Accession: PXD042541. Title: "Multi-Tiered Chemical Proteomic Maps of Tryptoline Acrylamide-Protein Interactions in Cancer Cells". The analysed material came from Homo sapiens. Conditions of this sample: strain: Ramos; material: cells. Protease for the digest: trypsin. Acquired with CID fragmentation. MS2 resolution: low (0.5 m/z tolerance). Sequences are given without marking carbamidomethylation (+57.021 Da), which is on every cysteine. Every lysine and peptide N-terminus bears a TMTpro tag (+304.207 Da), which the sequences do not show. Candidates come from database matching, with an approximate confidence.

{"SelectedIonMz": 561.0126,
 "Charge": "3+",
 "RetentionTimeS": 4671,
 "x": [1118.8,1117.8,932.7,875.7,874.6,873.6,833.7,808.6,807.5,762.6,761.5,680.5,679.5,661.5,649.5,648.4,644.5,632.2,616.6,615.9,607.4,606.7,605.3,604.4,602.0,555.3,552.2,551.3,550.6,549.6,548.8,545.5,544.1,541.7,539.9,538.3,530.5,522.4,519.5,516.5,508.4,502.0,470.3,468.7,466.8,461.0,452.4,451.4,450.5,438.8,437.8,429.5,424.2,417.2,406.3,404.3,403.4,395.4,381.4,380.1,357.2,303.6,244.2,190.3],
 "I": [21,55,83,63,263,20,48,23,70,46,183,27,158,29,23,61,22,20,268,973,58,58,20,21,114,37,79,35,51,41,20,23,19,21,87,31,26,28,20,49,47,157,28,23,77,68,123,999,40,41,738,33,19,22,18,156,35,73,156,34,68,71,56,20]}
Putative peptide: TNQLLQDIK 99%
Mods: only the fixed ones | Formula: C62[13C]14H131N15[15N]4O22 | Calculated mass: 1680.0067 Da | Error: +5.5 ppm | Explained intensity: 69% | Backbone bonds with an ion: 7 of 8 | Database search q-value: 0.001 | Protein match: Nesprin-2 (SYNE2, Q8WXH0) | Residues: 3970-3978 | Organism: Homo sapiens | Order not shown by the fragments: N2-Q3
Labelled peaks: 451.4 y1; 615.9 b8 2+; 437.8 b5 2+; 874.6 b5; 761.5 b4; 679.5 y3; 502.0 b6 2+; 381.4 b4 2+; 404.3 y4 2+; 452.4 y1 isotope; 807.5 y4; 461.0 y5 2+; 875.7 b5 isotope; 648.4 b3; 1117.8 b7; 762.6 b4 isotope; 661.5 y3-H2O; 680.5 y3 isotope; 808.6 y4 isotope; 649.5 b3 isotope; 1118.8 b7 isotope; 406.3 b1